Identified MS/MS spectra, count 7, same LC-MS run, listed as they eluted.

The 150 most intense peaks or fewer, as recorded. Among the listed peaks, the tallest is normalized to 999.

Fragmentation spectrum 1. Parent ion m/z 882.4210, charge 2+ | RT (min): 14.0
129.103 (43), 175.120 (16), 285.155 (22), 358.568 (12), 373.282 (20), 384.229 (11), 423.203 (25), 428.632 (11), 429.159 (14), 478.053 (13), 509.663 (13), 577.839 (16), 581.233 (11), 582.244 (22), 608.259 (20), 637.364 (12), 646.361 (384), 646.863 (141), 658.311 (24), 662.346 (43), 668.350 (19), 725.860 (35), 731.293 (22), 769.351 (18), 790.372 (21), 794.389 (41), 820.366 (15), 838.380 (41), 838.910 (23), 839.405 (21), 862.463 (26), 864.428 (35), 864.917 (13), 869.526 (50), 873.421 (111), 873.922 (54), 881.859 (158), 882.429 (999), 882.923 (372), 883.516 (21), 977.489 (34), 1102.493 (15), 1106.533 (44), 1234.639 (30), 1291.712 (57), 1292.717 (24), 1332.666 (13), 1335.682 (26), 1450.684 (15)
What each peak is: 175.120 = y1; 429.159 = b4; 658.311 = b6; 662.346 = y6; 668.350 = y12++; 725.860 = y13++; 769.351 = b7-H2O; 790.372 = y14++; 838.910 = y15++; 839.405 = y15++ M+1; 862.463 = y8; 873.421 = prec-H2O++; 873.922 = prec-H2O++ M+1; 977.489 = y9; 1102.493 = b10; 1106.533 = y10; 1234.639 = y11; 1335.682 = y12; 1450.684 = y13
Interpretation: SPEDTKEDTVGLETSR, 99%
Calculated monoisotopic mass: 1762.8221 Da; Explained intensity: 18%; Observed mass: 1762.827 Da

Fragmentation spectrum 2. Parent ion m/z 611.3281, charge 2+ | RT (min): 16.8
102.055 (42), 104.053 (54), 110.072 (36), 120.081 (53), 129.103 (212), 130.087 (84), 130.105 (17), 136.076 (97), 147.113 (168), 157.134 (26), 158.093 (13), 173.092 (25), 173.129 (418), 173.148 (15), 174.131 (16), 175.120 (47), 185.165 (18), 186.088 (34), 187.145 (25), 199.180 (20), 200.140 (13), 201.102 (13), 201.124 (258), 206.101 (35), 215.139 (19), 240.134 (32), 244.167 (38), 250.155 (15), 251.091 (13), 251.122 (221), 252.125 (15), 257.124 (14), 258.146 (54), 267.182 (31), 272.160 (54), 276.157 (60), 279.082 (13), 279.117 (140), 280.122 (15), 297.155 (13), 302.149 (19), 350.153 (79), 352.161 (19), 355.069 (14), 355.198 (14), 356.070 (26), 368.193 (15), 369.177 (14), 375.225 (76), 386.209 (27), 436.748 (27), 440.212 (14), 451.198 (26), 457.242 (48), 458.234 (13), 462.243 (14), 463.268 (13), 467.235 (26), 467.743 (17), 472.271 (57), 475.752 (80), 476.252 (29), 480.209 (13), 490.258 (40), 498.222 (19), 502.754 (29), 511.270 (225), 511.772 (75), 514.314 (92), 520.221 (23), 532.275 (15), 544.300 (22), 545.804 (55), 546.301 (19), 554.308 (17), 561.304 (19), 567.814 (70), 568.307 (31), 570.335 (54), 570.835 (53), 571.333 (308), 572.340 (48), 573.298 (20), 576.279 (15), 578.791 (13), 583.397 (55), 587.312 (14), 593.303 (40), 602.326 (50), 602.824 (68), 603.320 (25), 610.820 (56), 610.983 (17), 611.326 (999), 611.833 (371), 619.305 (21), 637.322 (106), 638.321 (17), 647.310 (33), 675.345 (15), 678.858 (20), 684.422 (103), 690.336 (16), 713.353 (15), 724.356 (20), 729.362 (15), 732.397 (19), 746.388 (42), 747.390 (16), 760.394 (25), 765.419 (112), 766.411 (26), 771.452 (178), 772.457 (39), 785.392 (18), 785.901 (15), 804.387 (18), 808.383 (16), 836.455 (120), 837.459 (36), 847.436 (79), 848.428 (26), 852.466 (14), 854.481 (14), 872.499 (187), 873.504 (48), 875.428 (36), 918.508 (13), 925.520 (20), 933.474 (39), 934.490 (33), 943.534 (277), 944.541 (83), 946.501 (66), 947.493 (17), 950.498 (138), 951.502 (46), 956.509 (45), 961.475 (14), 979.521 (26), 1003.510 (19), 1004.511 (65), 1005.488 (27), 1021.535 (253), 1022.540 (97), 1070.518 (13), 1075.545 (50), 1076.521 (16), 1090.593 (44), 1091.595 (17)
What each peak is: 102.055 = imm(E); 120.081 = imm(F); 129.103 = y1-H2O; 130.087 = y1-NH3; 130.105 = y1-H2O M+1; 147.113 = y1; 158.093 = int AN-CO; 173.129 = a2; 174.131 = a2 M+1; 186.088 = int AN; 200.140 = int AK; 201.124 = b2; 244.167 = a3; 257.124 = int ANA; 258.146 = y2-H2O; 272.160 = b3; 276.157 = y2; 368.193 = b4-H2O; 369.177 = b4-NH3; 375.225 = y3; 386.209 = b4; 440.212 = b5-NH3; 457.242 = b5; 467.235 = y8-NH3++; 475.752 = y8++; 476.252 = y8++ M+1; 502.754 = y9-NH3++; 511.270 = y9++; 511.772 = y9++ M+1; 567.814 = y10++; 568.307 = b6-NH3; 602.326 = prec-H2O++; 602.824 = prec-H2O++ M+1; 611.326 = prec++; 611.833 = prec++ M+1; 619.305 = y5-H2O; 637.322 = y5; 638.321 = y5 M+1; 765.419 = y6; 836.455 = y7; 837.459 = y7 M+1; 847.436 = b8; 918.508 = a9; 933.474 = y8-NH3; 946.501 = b9; 950.498 = y8; 951.502 = y8 M+1; 1004.511 = y9-NH3; 1021.535 = y9; 1022.540 = y9 M+1; 1075.545 = b10
Interpretation: SLANAKFDVEK, 99%
Calculated monoisotopic mass: 1220.6401 Da; Explained intensity: 56%; Observed mass: 1220.642 Da

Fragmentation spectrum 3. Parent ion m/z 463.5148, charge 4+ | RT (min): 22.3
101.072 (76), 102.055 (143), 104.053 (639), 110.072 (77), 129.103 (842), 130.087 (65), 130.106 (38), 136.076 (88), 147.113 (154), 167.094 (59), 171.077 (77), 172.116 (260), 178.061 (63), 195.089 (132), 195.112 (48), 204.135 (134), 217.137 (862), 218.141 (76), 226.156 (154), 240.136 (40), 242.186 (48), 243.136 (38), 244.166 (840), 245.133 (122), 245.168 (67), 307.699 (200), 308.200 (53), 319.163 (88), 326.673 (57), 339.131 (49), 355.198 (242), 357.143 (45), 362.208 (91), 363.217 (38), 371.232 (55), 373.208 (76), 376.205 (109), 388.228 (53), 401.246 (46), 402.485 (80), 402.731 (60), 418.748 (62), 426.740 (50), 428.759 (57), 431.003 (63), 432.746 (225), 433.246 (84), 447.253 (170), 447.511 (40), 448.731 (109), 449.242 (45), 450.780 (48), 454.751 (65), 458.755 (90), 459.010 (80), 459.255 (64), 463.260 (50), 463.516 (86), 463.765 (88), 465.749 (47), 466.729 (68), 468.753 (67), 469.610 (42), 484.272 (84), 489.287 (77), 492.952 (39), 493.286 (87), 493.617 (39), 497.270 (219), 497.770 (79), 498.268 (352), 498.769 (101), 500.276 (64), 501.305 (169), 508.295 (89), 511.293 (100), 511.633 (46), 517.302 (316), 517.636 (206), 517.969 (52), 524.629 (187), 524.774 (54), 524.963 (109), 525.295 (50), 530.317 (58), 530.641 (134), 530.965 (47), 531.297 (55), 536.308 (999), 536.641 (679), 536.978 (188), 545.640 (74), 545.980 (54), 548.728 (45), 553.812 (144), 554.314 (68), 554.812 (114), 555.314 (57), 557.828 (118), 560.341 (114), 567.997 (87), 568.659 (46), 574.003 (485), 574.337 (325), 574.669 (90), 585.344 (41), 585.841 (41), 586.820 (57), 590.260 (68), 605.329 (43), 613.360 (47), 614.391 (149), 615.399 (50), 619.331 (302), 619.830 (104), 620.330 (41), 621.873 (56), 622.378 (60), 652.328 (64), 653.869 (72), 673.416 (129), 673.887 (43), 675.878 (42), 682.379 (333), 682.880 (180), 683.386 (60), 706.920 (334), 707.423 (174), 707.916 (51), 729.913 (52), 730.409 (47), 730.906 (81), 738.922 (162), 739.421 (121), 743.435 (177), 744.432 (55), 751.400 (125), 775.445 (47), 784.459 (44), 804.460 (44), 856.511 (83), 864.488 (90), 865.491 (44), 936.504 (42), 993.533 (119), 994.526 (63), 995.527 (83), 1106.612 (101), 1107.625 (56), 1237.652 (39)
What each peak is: 102.055 = imm(E); 104.053 = imm(M); 110.072 = imm(H); 129.103 = y1-H2O; 130.087 = y1-NH3; 130.106 = y1-H2O M+1; 147.113 = y1; 167.094 = int GH-CO; 195.089 = int GH; 217.137 = a2; 218.141 = a2 M+1; 226.156 = y2-H2O; 242.186 = int IK; 243.136 = int IE; 244.166 = y2; 245.133 = b2; 245.168 = y2 M+1; 307.699 = y5++; 308.200 = y5++ M+1; 326.673 = b6++; 355.198 = y3-H2O; 363.217 = y6-H2O++; 371.232 = int EIK; 373.208 = y3; 388.228 = y13++++; 402.485 = y14++++; 428.759 = y7++; 448.731 = b8++; 459.010 = prec-H2O++++; 463.516 = prec++++; 463.765 = prec++++ M+1; 484.272 = y4-NH3; 498.268 = b9++; 498.769 = b9++ M+1; 500.276 = int EIKE; 501.305 = y4; 517.302 = y13+++; 517.636 = y13+++ M+1; 517.969 = y13+++ M+2; 536.308 = y14+++; 536.641 = y14+++ M+1; 536.978 = y14+++ M+2; 574.003 = y15+++; 574.337 = y15+++ M+1; 574.669 = y15+++ M+2; 614.391 = y5; 615.399 = y5 M+1; 619.331 = b11++; 619.830 = b11++ M+1; 620.330 = b11++ M+2; 652.328 = b6; 675.878 = b12++; 706.920 = y12++; 707.423 = y12++ M+1; 730.906 = b13-H2O++; 743.435 = y6; 744.432 = y6 M+1; 775.445 = y13++; 856.511 = y7; 995.527 = b9; 1237.652 = b11
Interpretation: MLGHGRPFVIEIKEPK, 99%
Calculated monoisotopic mass: 1850.0237 Da; Explained intensity: 61%; Observed mass: 1850.030 Da

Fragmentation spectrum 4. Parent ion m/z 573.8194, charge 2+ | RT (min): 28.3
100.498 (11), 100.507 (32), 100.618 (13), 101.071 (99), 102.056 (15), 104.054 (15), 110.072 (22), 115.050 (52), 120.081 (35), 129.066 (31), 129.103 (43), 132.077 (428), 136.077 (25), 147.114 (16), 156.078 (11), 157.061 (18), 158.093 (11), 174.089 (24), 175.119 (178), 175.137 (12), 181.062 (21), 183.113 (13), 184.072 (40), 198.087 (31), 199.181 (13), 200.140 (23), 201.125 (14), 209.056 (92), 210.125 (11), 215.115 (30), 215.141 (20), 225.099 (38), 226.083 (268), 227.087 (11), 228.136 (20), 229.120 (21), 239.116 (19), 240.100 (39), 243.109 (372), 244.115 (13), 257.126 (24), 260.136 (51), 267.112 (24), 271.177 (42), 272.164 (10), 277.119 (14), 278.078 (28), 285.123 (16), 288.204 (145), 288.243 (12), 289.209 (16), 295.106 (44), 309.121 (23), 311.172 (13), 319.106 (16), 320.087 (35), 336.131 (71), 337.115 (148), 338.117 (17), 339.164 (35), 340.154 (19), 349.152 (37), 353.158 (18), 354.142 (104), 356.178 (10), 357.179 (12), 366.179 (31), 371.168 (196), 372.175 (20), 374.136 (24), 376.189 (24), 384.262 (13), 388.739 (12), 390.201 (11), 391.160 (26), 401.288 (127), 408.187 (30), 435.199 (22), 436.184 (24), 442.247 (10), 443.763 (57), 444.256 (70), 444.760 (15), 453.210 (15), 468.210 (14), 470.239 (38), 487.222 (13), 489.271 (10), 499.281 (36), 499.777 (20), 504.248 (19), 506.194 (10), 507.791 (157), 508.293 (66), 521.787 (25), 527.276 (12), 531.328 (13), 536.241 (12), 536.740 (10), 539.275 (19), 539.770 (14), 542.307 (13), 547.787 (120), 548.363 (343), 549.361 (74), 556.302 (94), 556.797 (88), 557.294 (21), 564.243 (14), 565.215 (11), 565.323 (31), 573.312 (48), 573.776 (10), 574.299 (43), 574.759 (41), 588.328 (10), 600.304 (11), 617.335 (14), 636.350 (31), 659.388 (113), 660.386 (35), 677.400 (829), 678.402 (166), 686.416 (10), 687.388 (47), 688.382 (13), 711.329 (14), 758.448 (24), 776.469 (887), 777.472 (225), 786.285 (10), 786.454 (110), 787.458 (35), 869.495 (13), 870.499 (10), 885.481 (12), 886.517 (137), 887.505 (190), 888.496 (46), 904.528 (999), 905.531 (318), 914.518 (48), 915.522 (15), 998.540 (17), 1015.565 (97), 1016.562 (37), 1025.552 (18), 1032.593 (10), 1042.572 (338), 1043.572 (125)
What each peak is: 101.071 = imm(Q); 102.056 = imm(E); 120.081 = imm(F); 158.093 = y1-NH3; 175.119 = y1; 200.140 = int QV-CO; 201.125 = int VE-CO; 215.115 = a2; 225.099 = b2-H2O; 226.083 = b2-NH3; 227.087 = b2-NH3 M+1; 228.136 = int QV; 229.120 = int VE; 243.109 = b2; 244.115 = b2 M+1; 257.126 = int QQ; 271.177 = y2-NH3; 277.119 = int EF; 288.204 = y2; 289.209 = y2 M+1; 353.158 = b3-H2O; 354.142 = b3-NH3; 357.179 = int QVE; 371.168 = b3; 372.175 = b3 M+1; 376.189 = int VEF; 384.262 = y3-NH3; 388.739 = y6++; 390.201 = int EFI; 401.288 = y3; 443.763 = y7-H2O++; 444.256 = y7-NH3++; 444.760 = y7-NH3++ M+1; 453.210 = b4-NH3; 470.239 = b4; 489.271 = int VEFI; 504.248 = int QVEF; 507.791 = y8-H2O++; 508.293 = y8-H2O++ M+1; 531.328 = y4-NH3; 659.388 = y5-H2O; 660.386 = y5-H2O M+1; 677.400 = y5; 678.402 = y5 M+1; 776.469 = y6; 777.472 = y6 M+1; 886.517 = y7-H2O; 887.505 = y7-NH3; 904.528 = y7; 905.531 = y7 M+1; 1015.565 = y8-NH3; 1016.562 = y8-NH3 M+1; 1032.593 = y8
Interpretation: NQQVEFILR, 99%
Calculated monoisotopic mass: 1145.6193 Da; Explained intensity: 62%; Observed mass: 1145.624 Da

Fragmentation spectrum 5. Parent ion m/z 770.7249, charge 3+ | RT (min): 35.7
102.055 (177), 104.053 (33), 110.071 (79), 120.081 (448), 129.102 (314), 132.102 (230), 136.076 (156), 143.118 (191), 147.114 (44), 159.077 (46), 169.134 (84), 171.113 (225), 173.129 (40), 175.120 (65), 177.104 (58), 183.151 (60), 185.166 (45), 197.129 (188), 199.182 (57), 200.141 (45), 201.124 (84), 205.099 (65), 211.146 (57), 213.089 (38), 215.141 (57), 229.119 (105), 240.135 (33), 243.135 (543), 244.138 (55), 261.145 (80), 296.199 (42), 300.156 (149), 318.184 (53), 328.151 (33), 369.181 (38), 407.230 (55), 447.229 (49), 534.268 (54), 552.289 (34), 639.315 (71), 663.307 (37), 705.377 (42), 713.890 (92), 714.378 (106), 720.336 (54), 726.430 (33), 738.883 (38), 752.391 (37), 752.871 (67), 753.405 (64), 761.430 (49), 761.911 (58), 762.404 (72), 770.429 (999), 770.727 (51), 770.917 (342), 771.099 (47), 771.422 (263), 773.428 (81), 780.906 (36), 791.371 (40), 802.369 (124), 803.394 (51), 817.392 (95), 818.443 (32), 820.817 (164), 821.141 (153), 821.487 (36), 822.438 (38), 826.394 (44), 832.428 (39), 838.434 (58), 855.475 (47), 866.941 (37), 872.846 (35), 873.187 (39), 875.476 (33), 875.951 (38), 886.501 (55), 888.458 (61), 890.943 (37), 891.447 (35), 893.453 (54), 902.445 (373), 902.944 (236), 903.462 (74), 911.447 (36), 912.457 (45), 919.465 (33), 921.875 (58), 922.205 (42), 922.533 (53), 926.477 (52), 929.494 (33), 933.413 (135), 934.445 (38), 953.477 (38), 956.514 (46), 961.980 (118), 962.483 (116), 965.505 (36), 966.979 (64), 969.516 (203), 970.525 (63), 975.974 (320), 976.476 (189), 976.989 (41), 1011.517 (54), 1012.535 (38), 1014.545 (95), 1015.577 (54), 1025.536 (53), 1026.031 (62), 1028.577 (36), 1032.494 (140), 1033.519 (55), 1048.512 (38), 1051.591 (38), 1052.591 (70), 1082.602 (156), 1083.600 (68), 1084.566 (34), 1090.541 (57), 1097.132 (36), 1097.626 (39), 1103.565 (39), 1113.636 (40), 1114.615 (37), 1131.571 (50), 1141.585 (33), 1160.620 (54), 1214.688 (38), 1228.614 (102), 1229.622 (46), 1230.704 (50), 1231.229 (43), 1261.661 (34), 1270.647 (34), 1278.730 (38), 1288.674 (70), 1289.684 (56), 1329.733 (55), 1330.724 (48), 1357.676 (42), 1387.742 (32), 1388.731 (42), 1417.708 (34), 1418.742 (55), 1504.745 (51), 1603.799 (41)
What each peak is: 102.055 = imm(E); 120.081 = imm(F); 132.102 = y1; 143.118 = a2; 171.113 = b2; 243.135 = y2-H2O; 244.138 = y2-H2O M+1; 261.145 = y2; 300.156 = b3; 447.229 = b4; 534.268 = b5; 663.307 = b6; 720.336 = b7; 770.727 = prec+++; 780.906 = b15++; 791.371 = b8; 803.394 = y8-H2O; 893.453 = b18-H2O++; 902.445 = b18++; 902.944 = b18++ M+1; 919.465 = b9; 966.979 = b19-H2O++; 975.974 = b19++; 976.476 = b19++ M+1; 1048.512 = b10; 1418.742 = b13
Interpretation: AVEFSEGAKEKIEAAGGEFVEL, 90%
Calculated monoisotopic mass: 2309.1427 Da; Explained intensity: 30%; Observed mass: 2309.153 Da
Probably mixed in: RLIQQNTDLPVVMYSFTER (3+, m/z 770.73): 175.120 = y1; 639.315 = y5; 933.413 = y7; 969.516 = b8; 1082.602 = b9; 1228.614 = y10

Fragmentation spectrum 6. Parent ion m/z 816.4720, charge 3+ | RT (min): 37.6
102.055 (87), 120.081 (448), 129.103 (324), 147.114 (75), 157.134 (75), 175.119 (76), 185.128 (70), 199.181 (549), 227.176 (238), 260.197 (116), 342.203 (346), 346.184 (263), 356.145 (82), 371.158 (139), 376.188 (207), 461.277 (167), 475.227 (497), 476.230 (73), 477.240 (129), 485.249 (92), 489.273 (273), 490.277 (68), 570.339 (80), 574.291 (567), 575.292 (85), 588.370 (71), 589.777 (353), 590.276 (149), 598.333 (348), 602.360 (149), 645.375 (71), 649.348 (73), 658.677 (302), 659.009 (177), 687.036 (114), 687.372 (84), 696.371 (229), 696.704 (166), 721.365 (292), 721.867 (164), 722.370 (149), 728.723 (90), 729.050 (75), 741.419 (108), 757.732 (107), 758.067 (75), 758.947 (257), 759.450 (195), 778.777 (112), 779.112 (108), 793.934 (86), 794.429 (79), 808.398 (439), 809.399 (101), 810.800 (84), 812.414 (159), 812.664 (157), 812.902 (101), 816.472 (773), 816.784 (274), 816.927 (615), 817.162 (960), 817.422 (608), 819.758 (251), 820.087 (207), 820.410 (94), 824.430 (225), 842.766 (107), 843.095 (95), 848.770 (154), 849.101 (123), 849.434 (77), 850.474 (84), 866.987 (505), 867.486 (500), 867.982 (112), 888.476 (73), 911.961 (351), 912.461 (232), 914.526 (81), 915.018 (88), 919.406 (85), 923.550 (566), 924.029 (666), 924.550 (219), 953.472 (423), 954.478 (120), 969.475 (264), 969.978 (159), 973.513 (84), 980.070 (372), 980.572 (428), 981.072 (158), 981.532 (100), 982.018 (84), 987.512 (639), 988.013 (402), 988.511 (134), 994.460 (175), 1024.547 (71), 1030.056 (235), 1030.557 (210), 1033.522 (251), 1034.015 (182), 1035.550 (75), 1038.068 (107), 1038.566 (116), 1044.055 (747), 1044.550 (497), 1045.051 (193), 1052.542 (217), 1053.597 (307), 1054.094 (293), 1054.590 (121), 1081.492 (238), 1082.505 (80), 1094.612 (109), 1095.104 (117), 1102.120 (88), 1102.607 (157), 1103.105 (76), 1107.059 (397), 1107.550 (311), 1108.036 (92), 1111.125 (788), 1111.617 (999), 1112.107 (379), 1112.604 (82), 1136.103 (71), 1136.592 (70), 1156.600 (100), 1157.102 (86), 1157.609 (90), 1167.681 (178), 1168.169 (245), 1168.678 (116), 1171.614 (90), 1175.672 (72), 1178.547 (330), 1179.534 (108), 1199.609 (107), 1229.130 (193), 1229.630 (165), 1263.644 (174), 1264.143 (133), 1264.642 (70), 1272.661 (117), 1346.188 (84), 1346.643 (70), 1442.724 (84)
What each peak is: 102.055 = imm(E); 120.081 = imm(F); 129.103 = y1-H2O; 147.114 = y1; 199.181 = a2; 227.176 = b2; 260.197 = y2; 342.203 = b3; 376.188 = int LDF; 461.277 = a4; 489.273 = b4; 490.277 = b4 M+1; 588.370 = y5; 602.360 = b5; 758.947 = y13++; 759.450 = y13++ M+1; 778.777 = y20+++; 779.112 = y20+++ M+1; 810.800 = prec-NH3+++; 816.472 = prec+++; 866.987 = y15++; 867.486 = y15++ M+1; 867.982 = y15++ M+2; 914.526 = y8-NH3; 980.070 = y17++; 980.572 = y17++ M+1; 981.072 = y17++ M+2; 1053.597 = y18++; 1054.094 = y18++ M+1; 1054.590 = y18++ M+2; 1094.612 = b19++; 1102.120 = y19-H2O++; 1102.607 = y19-NH3++; 1103.105 = y19-NH3++ M+1; 1111.125 = y19++; 1111.617 = y19++ M+1; 1175.672 = y10
Interpretation: ILDFLITDGRKPFTEIAKELK, 99%
Calculated monoisotopic mass: 2446.3835 Da; Explained intensity: 30%; Observed mass: 2446.394 Da
Probably mixed in: AREQLPEEVFKDVRFEIPSADSFVEGNR (4+, m/z 816.91): 175.119 = y1; 346.184 = y3; 475.227 = y4; 485.249 = b4; 598.333 = b5; 721.365 = y6; 808.398 = y7; 824.430 = b7; 953.472 = b8; 994.460 = y9; 1052.542 = b9; 1081.492 = y10; 1178.547 = y11; 1199.609 = b10; 1442.724 = b12

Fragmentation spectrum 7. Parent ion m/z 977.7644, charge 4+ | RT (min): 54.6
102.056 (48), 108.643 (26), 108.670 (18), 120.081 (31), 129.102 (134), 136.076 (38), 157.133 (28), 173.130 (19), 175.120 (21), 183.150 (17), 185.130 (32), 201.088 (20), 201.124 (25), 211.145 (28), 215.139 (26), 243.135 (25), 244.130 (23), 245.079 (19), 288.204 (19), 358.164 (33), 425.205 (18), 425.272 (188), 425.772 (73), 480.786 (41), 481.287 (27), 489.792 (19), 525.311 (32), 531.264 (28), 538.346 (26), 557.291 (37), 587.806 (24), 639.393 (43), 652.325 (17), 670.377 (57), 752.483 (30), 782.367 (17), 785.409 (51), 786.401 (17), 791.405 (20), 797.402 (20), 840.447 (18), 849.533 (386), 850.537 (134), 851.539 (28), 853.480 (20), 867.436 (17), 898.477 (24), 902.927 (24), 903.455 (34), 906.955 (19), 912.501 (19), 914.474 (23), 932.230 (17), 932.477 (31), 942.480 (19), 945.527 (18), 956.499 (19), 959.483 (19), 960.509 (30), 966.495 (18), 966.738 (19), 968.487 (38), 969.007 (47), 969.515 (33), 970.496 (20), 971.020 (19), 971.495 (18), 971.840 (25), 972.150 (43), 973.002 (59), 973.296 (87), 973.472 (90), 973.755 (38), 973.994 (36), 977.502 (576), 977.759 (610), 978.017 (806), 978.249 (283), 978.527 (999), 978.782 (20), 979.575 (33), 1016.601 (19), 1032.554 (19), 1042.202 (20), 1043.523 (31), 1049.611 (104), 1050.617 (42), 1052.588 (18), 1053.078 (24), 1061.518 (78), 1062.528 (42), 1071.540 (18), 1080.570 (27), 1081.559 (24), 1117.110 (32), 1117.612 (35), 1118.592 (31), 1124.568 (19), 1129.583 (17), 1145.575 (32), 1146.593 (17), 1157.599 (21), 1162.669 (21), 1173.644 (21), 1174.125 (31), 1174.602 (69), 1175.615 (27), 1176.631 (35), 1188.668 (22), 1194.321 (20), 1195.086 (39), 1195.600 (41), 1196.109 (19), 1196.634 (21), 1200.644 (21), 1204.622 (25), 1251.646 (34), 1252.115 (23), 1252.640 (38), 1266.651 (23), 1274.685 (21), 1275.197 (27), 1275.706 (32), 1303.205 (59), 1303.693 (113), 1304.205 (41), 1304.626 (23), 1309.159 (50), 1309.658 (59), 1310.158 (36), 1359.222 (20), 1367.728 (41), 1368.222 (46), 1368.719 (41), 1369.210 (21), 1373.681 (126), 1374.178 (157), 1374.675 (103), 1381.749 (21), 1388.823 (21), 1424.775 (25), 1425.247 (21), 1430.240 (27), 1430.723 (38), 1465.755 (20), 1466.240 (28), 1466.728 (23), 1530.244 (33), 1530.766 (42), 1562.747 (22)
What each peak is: 102.056 = imm(E); 120.081 = imm(F); 157.133 = a2; 173.130 = int TV-CO; 175.120 = y1; 183.150 = int PL-CO; 185.130 = b2; 201.088 = int AE; 201.124 = int TV; 211.145 = int PL; 215.139 = int LT; 243.135 = int EI; 244.130 = int DK; 245.079 = int DE; 288.204 = y2; 358.164 = int EID; 425.272 = y7++; 425.772 = y7++ M+1; 480.786 = y8-H2O++; 481.287 = y8-H2O++ M+1; 489.792 = y8++; 525.311 = y9++; 531.264 = b9++; 538.346 = y4; 557.291 = b5; 587.806 = b10++; 639.393 = y5; 652.325 = b11++; 670.377 = b6; 752.483 = y6; 785.409 = b7; 849.533 = y7; 850.537 = y7 M+1; 851.539 = y7 M+2; 902.927 = b16++; 914.474 = b8-H2O; 932.477 = b8; 959.483 = b17++; 977.759 = prec++++; 978.017 = prec++++ M+1; 1043.523 = b9-H2O; 1049.611 = y9; 1050.617 = y9 M+1; 1052.588 = y18++; 1061.518 = b9; 1062.528 = b9 M+1; 1117.110 = y19++; 1117.612 = y19++ M+1; 1145.575 = b20++; 1157.599 = b10-NH3; 1173.644 = y20++; 1174.602 = b10; 1175.615 = b10 M+1; 1195.086 = b21++; 1251.646 = b22++; 1274.685 = y22++; 1275.197 = y22++ M+1; 1275.706 = y22++ M+2; 1303.205 = y23++; 1309.159 = b23++; 1309.658 = b23++ M+1; 1310.158 = b23++ M+2; 1359.222 = y24-NH3++; 1367.728 = y24++; 1368.222 = y24++ M+1; 1368.719 = y24++ M+2; 1369.210 = y24++ M+3; 1373.681 = b24++; 1374.178 = b24++ M+1; 1374.675 = b24++ M+2; 1430.240 = b25++; 1465.755 = b26++; 1530.244 = b27++; 1562.747 = b14
Interpretation: ALDKEIDFEIEGSDIELDRTVLDELAEPLTHLIR, 99%
Calculated monoisotopic mass: 3907.0102 Da; Explained intensity: 54%; Observed mass: 3907.028 Da

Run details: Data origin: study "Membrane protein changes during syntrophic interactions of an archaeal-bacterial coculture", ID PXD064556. Organisms in this study: Nitratidesulfovibrio vulgaris str. Hildenborough and Methanococcus maripaludis S2. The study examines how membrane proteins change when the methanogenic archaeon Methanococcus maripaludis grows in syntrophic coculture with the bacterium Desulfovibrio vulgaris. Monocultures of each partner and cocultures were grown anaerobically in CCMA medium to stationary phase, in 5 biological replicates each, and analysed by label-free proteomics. Sample details: treatment: monoculture; material: whole cells; medium: CCMA medium, anaerobic, 37 °C; time: stationary phase. For digestion, trypsin was used. Spectra were recorded on Orbitrap Exploris 480 using HCD fragmentation.